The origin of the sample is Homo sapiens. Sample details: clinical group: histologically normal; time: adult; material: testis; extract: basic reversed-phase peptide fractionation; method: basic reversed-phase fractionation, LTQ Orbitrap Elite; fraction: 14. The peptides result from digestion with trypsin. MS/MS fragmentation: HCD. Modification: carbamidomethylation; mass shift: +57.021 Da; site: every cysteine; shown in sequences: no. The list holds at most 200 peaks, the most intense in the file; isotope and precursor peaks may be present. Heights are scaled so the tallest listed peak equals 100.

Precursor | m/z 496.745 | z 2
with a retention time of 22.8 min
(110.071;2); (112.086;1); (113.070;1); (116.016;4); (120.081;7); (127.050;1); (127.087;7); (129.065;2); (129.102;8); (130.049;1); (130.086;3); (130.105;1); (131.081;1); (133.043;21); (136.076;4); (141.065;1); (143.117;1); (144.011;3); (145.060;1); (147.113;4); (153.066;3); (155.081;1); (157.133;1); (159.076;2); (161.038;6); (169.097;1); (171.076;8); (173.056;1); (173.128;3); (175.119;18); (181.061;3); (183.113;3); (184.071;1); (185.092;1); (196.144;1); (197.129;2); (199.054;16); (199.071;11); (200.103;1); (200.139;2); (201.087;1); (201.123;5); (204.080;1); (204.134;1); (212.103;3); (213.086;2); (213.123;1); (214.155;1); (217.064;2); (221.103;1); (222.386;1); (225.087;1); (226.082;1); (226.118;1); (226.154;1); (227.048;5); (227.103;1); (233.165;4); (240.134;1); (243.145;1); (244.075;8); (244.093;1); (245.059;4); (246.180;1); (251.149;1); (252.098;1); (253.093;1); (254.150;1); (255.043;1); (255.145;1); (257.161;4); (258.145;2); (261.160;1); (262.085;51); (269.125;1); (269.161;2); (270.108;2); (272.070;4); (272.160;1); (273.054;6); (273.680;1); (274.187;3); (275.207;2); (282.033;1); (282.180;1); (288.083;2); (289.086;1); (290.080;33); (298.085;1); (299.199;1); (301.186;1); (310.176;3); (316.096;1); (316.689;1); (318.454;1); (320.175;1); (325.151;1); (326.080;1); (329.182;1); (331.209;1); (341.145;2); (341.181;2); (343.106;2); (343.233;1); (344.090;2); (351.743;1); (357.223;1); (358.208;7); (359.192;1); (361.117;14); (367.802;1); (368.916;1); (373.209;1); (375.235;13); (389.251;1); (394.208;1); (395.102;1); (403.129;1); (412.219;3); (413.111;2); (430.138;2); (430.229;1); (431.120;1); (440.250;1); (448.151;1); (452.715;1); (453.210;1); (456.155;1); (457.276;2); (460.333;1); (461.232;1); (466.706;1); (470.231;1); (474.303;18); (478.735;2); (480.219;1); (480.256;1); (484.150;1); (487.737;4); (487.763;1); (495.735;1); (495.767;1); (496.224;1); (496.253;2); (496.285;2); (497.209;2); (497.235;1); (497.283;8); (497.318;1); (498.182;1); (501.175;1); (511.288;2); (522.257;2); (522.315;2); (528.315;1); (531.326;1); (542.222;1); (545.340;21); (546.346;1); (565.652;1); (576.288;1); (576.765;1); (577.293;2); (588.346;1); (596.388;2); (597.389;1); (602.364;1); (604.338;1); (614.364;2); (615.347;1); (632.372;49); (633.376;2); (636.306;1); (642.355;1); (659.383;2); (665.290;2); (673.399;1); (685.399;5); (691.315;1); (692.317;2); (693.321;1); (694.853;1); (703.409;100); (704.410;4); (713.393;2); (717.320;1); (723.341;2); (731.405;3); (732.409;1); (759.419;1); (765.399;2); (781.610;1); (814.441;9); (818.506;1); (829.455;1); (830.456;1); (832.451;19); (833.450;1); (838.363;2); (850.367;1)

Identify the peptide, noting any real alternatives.
CEASAVTVR
Reliability: 99%

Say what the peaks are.
y7: 703.409
a2: 262.085
y6: 632.372
b2: 290.080
y5: 545.340
a1: 133.043
y8: 832.451
y1: 175.119
y4: 474.303
b3: 361.117
y3: 375.235
y8-H2O: 814.441
y3-NH3: 358.208
y7-H2O: 685.399
int VT: 201.123
b2-H2O: 272.070
y2-NH3: 257.161
precursor-H2O^2: 487.737
y7 iso1: 704.410
y2: 274.187
int VT-H2O: 183.113
int VT-CO: 173.128
y6-H2O: 614.364
int SAV: 258.145
b4-H2O: 430.138
y6 iso1: 633.376
b3-H2O: 343.106
y4-NH3: 457.276
int AS: 159.076
int AS-CO: 131.081
int AS-H2O: 141.065
int AVT: 272.160
y6-NH3: 615.347
int SAVT: 359.192
int ASAV: 329.182
y8 iso1: 833.450
b4: 448.151
b5-H2O: 501.175
y5 iso1: 546.346
y5-NH3: 528.315
int AVT-H2O: 254.150
y3-H2O: 357.223
y6^2: 316.689
int EA: 201.087
int SAV-H2O: 240.134
imm R-NH3: 112.086